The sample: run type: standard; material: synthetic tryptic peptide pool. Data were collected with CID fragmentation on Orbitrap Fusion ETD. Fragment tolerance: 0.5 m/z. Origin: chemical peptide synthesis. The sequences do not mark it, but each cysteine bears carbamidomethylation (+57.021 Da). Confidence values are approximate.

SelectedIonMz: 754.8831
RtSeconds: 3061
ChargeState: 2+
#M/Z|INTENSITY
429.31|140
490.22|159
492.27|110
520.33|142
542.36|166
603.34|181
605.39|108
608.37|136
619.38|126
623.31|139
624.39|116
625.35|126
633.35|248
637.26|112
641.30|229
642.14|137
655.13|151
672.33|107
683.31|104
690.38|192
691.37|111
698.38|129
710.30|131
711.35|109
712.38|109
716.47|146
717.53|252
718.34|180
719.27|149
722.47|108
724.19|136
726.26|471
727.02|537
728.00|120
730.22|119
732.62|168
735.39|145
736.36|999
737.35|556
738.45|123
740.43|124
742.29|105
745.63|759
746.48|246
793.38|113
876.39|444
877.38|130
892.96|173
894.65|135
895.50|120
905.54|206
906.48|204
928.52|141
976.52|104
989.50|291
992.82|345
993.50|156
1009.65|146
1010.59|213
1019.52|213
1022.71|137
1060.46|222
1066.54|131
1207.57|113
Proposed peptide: SLTTSISESLDMPK
Confidence: 85%
Not ruled out: other, probability 15%
Mods: none
Elemental formula: C63H109N15O25S
Calculated mass: 1507.7440 Da
Error: +5.1 ppm
Matched intensity: 15%
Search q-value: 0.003
Observed mass: 1507.752 Da
Specificity: one end was not made by the enzyme
Fragment matches:
490.22 y4 or b5
603.34 y5 or b6
672.33 b7-H2O or y6-H2O
690.38 y6 or b7
745.63 p-H2O++
906.48 y8 or b9
1019.52 y9 or b10
1207.57 y11